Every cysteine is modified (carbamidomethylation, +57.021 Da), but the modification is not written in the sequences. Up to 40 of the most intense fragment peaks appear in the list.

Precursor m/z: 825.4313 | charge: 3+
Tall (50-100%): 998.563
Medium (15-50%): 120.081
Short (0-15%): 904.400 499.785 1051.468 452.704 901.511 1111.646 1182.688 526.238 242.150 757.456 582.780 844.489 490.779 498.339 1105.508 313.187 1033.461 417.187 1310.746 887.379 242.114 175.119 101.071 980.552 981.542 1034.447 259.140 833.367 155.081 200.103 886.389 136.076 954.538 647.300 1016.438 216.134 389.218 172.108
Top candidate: TR[Deamidated]STAEGEAFIQALPGSGTTPLLR
Confidence: 0.90
Alternative assignments: -
Elemental formula: C107H176N30O37
Monoisotopic mass: 2473.2813 Da
Intensity explained: 95%
Backbone bonds with an ion: 14 of 23
Protein: Periplakin (PPL, O60437)
Organism: Homo sapiens
Precursor neutral mass: 2473.272 Da
Order taken from the database: T1-R2, S3-E6, G7-E8, G18-T20, P21-L23
Peaks accounted for: 998.56 y10, 120.08 imm(F), 904.40 b9, 499.79 y10++, 1051.47 b10, 452.70 b9++, 901.51 y9, 1111.65 y11, 1182.69 y12, 526.24 b10++, 242.15 int IQ, 757.46 y7, 582.78 b11++, 844.49 y8, 490.78 y10-H2O++, 498.34 y4, 313.19 int IQA, 1033.46 b10-H2O, 417.19 b8++, 1310.75 y13, 887.38 b9-NH3, 242.11 b2-NH3, 175.12 y1, 101.07 imm(Q), 980.55 y10-H2O, 981.54 y10-NH3, 1034.45 b10-NH3, 259.14 b2, 833.37 b8, 155.08 int PG, 200.10 int QA, 886.39 b9-H2O, 647.30 b6, 389.22 int FIQ, 172.11 int QA-CO

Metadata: Sample source (organism): Homo sapiens. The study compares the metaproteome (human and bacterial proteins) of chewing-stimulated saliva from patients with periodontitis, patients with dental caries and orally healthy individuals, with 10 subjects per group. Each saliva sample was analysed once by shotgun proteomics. Experimental condition: material: stimulated saliva; extract: LysC and trypsin digest; method: nano-LC C18 reversed phase, Q Exactive HF, top12 DDA HCD. Protein cleavage by trypsin. Precursors were fragmented using HCD.